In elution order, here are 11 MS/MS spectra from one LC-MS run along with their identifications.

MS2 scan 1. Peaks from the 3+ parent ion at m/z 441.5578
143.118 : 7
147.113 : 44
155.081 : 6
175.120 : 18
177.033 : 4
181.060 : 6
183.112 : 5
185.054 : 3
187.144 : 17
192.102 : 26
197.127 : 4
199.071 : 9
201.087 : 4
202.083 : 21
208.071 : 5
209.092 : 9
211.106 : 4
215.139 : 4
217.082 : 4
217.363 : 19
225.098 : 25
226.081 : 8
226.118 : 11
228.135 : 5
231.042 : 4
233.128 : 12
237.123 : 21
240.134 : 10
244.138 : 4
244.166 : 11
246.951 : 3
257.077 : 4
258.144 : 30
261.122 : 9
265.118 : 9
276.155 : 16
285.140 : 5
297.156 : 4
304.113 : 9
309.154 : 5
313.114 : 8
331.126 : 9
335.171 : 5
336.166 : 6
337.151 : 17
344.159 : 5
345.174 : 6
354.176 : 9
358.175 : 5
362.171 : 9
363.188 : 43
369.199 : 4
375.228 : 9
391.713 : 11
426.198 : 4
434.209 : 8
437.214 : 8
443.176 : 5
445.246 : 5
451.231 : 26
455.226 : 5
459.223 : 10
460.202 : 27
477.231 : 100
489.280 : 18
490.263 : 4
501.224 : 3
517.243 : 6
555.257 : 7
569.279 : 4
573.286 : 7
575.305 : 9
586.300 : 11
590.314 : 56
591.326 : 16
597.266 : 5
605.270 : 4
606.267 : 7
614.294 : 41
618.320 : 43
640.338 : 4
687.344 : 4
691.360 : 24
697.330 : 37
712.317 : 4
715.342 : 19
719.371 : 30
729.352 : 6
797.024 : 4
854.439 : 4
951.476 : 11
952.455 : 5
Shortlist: {"ENKPYTLNSEK": "99%"}
Bond coverage: 7 of 10
Protein: Secretogranin-2 (SCG2, P20616)
Position in protein: 130-140
Matched peaks: 147.11 is y1; 276.16 is y2; 363.19 is y3; 477.23 is y4; 590.31 is y5; 691.36 is y6; 951.48 is y8; 258.14 is y2-H2O; 345.17 is y3-H2O; 459.22 is y4-H2O; 460.20 is y4-NH3; 573.29 is y5-NH3; 226.08 is b2-H2O; 354.18 is b3-H2O; 451.23 is b4-H2O; 226.12 is b4-H2O 2+; 614.29 is b5-H2O; 715.34 is b6-H2O; 358.18 is b6-H2O 2+; 187.14 is int. TL-CO; 197.13 is int. TL-H2O; 199.07 is int. SE-H2O; 202.08 is int. NS; 215.14 is int. TL; 217.08 is int. SE; 228.14 is int. LN; 233.13 is int. PY-CO; 237.12 is int. YT-CO; 261.12 is int. PY; 265.12 is int. YT; 313.11 is int. NSE-H2O; 331.13 is int. NSE; 344.16 is int. PYT-H2O; 362.17 is int. PYT; 490.26 is int. KPYT

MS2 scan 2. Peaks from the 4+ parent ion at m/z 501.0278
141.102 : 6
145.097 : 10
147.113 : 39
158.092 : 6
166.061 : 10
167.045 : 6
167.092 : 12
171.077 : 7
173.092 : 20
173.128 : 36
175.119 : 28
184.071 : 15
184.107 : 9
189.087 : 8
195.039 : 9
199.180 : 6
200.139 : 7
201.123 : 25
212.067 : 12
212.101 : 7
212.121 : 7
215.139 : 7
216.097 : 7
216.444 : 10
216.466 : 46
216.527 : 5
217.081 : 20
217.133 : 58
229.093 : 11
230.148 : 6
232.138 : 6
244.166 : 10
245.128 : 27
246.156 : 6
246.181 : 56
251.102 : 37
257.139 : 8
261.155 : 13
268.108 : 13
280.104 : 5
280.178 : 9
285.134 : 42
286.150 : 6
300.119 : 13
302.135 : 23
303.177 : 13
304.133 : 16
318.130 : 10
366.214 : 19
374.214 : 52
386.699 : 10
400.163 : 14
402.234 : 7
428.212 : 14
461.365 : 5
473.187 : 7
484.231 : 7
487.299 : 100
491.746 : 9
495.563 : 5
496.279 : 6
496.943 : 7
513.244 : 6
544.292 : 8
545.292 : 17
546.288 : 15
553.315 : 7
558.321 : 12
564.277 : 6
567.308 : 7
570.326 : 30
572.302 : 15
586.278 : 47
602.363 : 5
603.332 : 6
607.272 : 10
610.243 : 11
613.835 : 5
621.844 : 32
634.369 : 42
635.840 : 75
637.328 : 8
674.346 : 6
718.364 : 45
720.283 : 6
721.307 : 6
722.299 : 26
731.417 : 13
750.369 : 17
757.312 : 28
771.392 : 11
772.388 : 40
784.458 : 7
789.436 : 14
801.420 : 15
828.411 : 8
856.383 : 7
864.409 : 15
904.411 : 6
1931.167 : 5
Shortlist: {"SQQRPPSRPVHPFLAAGR": "99%"}
Bond coverage: 10 of 17
Protein: Fibronectin type III domain-containing protein 1 (FNDC1, E1BI51)
Position in protein: 568-585
Matched peaks: 175.12 is y1; 232.14 is y2; 303.18 is y3; 374.21 is y4; 487.30 is y5; 634.37 is y6; 731.42 is y7; 366.21 is y7 2+; 553.32 is y15 3+; 216.10 is b2; 567.31 is b10 2+; 635.84 is b11 2+; 158.09 is y1-NH3; 286.15 is y3-NH3

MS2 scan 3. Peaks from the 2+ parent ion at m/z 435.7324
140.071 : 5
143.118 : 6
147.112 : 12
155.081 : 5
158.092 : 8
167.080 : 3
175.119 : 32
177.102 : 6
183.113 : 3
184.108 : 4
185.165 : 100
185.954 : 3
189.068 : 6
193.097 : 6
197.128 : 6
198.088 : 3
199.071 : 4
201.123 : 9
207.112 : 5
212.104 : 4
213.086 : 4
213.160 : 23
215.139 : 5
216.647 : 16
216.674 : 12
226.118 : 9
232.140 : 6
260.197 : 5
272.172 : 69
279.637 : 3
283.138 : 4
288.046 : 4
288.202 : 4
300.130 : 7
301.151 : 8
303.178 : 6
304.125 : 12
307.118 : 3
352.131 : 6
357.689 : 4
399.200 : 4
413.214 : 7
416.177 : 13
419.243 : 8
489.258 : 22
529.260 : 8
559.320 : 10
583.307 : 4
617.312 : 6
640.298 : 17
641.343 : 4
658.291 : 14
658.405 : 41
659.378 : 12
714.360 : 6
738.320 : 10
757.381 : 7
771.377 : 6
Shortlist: {"VGPQWAGR": "99%"}
Bond coverage: 7 of 7
Protein: Fibronectin type III domain-containing protein 1 (FNDC1, E1BI51)
Position in protein: 1156-1163
Matched peaks: 175.12 is y1; 232.14 is y2; 303.18 is y3; 489.26 is y4; 617.31 is y5; 714.36 is y6; 357.69 is y6 2+; 771.38 is y7; 158.09 is y1-NH3

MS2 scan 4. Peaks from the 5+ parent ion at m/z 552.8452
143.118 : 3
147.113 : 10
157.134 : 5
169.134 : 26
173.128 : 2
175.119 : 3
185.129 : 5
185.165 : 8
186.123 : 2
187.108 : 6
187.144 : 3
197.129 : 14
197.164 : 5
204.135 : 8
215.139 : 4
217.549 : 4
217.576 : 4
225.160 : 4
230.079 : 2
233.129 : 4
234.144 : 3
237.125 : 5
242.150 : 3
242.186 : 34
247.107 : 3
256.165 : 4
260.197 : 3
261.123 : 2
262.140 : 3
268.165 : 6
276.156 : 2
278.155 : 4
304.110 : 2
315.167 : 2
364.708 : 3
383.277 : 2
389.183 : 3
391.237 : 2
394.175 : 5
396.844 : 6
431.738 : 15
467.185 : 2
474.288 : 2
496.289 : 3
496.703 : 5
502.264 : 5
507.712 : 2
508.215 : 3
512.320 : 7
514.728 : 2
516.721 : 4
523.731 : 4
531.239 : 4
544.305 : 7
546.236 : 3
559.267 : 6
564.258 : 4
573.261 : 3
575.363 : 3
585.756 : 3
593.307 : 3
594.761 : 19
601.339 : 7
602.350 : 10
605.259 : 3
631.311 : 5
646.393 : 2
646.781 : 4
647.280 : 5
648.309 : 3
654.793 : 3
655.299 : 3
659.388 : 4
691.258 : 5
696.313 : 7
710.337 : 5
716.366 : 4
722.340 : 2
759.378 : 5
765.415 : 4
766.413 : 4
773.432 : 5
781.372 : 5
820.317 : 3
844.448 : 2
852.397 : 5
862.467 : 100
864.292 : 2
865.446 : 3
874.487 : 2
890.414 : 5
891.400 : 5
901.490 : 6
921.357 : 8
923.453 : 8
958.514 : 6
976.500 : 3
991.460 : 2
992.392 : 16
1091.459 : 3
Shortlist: {"VPGC[Carbamidomethyl]AHHADSLYTYPVATEC[Carbamidomethyl]HC[Carbamidomethyl]SK": "99%"}
Bond coverage: 14 of 23
Protein: Follitropin subunit beta (FSHB, P04837)
Position in protein: 81-104
Matched peaks: 147.11 is y1; 234.14 is y2; 394.18 is y3; 531.24 is y4; 691.26 is y5; 820.32 is y6; 921.36 is y7; 992.39 is y8; 496.70 is y8 2+; 1091.46 is y9; 546.24 is y9 2+; 594.76 is y10 2+; 396.84 is y10 3+; 197.13 is b2; 516.72 is b10 2+; 573.26 is b11 2+; 654.79 is b12 2+; 585.76 is y10-H2O 2+; 507.71 is b10-H2O 2+; 564.26 is b11-H2O 2+; 696.31 is b13-H2O 2+; 169.13 is a2; 268.17 is int. PVA; 655.30 is b12 2+ isotope

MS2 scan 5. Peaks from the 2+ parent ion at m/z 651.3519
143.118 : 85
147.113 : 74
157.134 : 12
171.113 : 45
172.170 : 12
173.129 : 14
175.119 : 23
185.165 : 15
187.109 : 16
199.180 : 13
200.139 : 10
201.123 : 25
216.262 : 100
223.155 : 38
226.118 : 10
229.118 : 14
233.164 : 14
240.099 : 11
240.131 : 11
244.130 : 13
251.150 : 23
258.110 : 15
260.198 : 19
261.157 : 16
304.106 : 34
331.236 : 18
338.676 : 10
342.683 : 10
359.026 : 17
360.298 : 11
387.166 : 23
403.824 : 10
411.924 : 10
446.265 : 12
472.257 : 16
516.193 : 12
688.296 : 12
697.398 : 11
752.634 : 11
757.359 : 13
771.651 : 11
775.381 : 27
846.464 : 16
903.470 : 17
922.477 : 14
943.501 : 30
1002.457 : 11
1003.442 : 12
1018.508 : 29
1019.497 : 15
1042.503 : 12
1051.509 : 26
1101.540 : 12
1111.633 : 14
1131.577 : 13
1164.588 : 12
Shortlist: {"GILDKEEADAIK": "99%"}
Bond coverage: 8 of 11
Protein: Secretogranin-3 (SCG3, A6QLI2)
Position in protein: 454-465
Matched peaks: 147.11 is y1; 260.20 is y2; 331.24 is y3; 446.27 is y4; 775.38 is y7; 903.47 is y8; 1018.51 is y9; 1131.58 is y10; 171.11 is b2; 1042.50 is b10; 757.36 is y7-H2O; 143.12 is a2; 258.11 is int. ADA

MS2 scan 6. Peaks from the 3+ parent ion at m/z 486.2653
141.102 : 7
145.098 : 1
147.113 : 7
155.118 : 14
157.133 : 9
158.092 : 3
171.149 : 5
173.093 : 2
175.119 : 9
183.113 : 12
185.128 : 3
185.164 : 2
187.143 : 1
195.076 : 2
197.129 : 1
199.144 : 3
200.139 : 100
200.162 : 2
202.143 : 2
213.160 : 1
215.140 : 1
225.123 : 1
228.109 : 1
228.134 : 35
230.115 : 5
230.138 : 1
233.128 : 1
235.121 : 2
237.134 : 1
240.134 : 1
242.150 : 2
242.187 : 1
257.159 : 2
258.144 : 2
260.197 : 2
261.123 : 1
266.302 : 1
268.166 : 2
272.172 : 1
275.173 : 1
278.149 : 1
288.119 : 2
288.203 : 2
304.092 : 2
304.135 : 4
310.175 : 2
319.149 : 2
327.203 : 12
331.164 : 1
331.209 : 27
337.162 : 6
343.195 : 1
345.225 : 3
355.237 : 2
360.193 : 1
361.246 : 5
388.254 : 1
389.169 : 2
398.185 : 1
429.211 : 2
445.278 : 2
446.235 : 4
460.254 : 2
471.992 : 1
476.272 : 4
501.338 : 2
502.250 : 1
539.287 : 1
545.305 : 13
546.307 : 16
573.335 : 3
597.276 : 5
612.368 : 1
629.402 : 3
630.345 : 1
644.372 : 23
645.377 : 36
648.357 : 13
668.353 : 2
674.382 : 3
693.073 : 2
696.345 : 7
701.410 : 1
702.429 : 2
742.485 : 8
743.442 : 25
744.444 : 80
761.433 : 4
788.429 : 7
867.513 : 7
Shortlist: {"AQHPYVLTADTLK": "90%"}
Bond coverage: 8 of 12
Protein: Collagen alpha-3(VI) chain (COL6A3, E1BB91)
Position in protein: 1918-1930
Matched peaks: 147.11 is y1; 260.20 is y2; 361.25 is y3; 476.27 is y4; 648.36 is y6; 761.43 is y7; 337.16 is b3; 597.28 is b5; 696.35 is b6; 242.19 is y2-H2O; 630.35 is y6-H2O; 319.15 is b3-H2O; 668.35 is a6

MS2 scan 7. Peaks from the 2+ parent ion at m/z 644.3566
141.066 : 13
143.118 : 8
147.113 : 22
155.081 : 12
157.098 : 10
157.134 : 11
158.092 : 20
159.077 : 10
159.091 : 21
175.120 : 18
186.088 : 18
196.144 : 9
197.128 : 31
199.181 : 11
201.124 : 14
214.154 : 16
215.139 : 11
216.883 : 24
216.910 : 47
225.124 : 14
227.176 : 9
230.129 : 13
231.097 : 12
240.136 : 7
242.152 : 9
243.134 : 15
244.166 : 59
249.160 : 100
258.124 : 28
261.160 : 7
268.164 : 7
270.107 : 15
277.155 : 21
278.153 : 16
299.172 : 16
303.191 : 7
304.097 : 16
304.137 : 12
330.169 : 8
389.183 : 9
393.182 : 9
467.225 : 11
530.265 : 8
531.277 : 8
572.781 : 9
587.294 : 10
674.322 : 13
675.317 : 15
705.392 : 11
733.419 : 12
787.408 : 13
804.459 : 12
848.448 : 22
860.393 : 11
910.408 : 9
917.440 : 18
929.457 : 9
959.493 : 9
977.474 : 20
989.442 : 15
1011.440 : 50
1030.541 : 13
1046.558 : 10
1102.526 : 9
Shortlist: {"QLNQVNFSLPK": "99%"}
Bond coverage: 5 of 10
Protein: Rab11 family-interacting protein 1 (RAB11FIP1, E1BKQ2)
Position in protein: 286-296
Matched peaks: 147.11 is y1; 244.17 is y2; 705.39 is y6; 804.46 is y7; 1046.56 is y9; 242.15 is b2; 225.12 is b2-NH3; 467.23 is b4-NH3; 214.15 is a2
Probable second peptide in the scan: NALESYAFNMK [z=2] - 186.09 is b2; 278.15 is y2; 299.17 is b3; 860.39 is y7; 989.44 is y8; 1102.53 is y9

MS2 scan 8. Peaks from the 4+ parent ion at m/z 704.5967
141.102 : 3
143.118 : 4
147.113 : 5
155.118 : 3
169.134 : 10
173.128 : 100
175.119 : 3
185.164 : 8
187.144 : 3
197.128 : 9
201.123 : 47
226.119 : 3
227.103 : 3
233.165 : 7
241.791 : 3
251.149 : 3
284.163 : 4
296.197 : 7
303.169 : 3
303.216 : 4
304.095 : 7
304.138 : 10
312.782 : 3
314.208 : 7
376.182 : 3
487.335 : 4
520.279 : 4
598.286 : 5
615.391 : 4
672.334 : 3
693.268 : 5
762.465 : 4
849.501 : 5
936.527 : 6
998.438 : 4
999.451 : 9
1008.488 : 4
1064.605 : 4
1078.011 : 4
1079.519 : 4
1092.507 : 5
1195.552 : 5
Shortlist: {"TVLSLFDEEEDKTEDQSSFQALRK": "90%"}
Bond coverage: 11 of 23
Protein: WASH complex subunit 2A (WASHC2A, F1MTG3)
Position in protein: 796-819
Matched peaks: 147.11 is y1; 303.22 is y2; 487.34 is y4; 615.39 is y5; 762.47 is y6; 849.50 is y7; 936.53 is y8; 1064.61 is y9; 1078.01 is y18 2+; 201.12 is b2; 314.21 is b3; 296.20 is b3-H2O; 173.13 is a2

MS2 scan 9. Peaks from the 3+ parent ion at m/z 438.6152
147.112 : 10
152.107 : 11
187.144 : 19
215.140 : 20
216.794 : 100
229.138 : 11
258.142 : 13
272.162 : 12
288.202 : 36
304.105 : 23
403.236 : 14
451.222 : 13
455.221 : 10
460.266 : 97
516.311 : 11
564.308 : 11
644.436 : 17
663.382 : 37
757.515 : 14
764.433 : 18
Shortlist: {"RFVGPLGTIIIK": "90%"}
Bond coverage: 5 of 11
Protein: Myotubularin-related protein 9 (MTMR9, A7MB43)
Position in protein: 61-72
Matched peaks: 147.11 is y1; 187.14 is y3 2+; 644.44 is y6; 757.52 is y7; 460.27 is b4; 272.16 is int. LGT

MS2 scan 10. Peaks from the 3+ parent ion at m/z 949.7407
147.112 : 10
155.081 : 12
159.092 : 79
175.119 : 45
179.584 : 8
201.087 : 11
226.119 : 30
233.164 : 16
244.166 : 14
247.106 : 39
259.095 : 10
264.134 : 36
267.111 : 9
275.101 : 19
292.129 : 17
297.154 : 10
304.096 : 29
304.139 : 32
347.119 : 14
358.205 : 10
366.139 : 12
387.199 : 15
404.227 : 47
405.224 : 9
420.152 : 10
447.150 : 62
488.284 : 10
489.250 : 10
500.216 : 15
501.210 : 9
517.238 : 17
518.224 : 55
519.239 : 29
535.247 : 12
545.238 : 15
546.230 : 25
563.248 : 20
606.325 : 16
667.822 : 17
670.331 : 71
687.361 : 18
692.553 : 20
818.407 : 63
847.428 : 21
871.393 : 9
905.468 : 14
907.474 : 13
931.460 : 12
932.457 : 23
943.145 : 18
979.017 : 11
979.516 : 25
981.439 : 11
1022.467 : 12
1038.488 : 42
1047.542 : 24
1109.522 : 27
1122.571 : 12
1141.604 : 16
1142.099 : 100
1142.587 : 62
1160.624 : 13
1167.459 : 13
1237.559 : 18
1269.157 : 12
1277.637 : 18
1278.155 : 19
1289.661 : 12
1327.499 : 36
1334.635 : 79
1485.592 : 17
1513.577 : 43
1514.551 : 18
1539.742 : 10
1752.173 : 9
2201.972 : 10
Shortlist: {"TRDGSDYEGWC[Carbamidomethyl]WPGAAGYPDFTNPK": "90%"}
Bond coverage: 11 of 24
Protein: Neutral alpha-glucosidase AB (GANAB, F1N6Y1)
Position in protein: 514-538
Matched peaks: 147.11 is y1; 244.17 is y2; 358.21 is y3; 606.33 is y5; 818.41 is y7; 1038.49 is y9; 1109.52 is y10; 1334.64 is y13; 667.82 is y13 2+; 517.24 is b5; 1167.46 is b10; 1327.50 is b11; 1513.58 is b12; 500.22 is b5-NH3; 1485.59 is a12; 226.12 is int. PGA; 292.13 is int. AGY; 297.15 is int. PGAA; 159.09 is immonium W

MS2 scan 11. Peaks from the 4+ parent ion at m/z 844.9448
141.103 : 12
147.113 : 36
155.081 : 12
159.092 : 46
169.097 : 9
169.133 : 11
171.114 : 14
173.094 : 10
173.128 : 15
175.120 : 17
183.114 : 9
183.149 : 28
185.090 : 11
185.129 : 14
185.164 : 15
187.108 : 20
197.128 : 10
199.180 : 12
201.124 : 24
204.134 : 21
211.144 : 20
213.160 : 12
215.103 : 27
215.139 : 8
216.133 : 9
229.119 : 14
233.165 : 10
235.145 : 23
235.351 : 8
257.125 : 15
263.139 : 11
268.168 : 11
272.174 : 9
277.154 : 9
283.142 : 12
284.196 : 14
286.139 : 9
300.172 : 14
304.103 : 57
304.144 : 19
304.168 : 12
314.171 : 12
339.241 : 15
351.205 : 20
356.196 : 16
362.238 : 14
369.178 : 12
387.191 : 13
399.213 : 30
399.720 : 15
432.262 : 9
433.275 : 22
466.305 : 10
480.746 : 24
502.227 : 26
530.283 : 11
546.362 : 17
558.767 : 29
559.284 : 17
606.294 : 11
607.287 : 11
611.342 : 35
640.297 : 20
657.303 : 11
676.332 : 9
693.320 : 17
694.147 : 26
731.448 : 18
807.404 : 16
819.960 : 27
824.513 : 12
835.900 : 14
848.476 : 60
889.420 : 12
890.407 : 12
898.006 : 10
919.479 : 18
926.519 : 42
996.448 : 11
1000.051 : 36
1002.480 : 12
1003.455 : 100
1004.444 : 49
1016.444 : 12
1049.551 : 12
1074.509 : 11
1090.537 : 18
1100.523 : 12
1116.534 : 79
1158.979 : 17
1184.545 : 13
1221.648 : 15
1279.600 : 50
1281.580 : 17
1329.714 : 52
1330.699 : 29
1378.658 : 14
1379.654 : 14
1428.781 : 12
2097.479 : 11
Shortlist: {"NPREDYLDIYVFGVGPLVNQENINALASKK": "99%"}
Bond coverage: 15 of 29
Protein: Complement factor B (CFB, P81187)
Position in protein: 417-446
Matched peaks: 147.11 is y1; 362.24 is y3; 433.28 is y4; 546.36 is y5; 731.45 is y7; 1329.71 is y12; 1428.78 is y13; 819.96 is y15 2+; 848.48 is y16 2+; 898.01 is y17 2+; 926.52 is y18 2+; 1000.05 is y19 2+; 1003.46 is b8; 502.23 is b8 2+; 1116.53 is b9; 558.77 is b9 2+; 1279.60 is b10; 640.30 is b10 2+; 1378.66 is b11; 304.17 is int. VFG; 1379.65 is b11 isotope

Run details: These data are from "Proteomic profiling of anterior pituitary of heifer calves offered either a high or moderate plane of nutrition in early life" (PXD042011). Organism: Bos taurus. Frozen pituitary tissue was bead-homogenised and the protein extracted, then digested with the PreOmics iST kit. Label-free LC-MS/MS used an M-Class UPLC coupled to a Q Exactive HF-X in random order. Proteins were quantified with MaxQuant. Experimental condition: material: anterior pituitary; time: 21 weeks of age. The peptides come from proteins digested with trypsin. These are HCD spectra.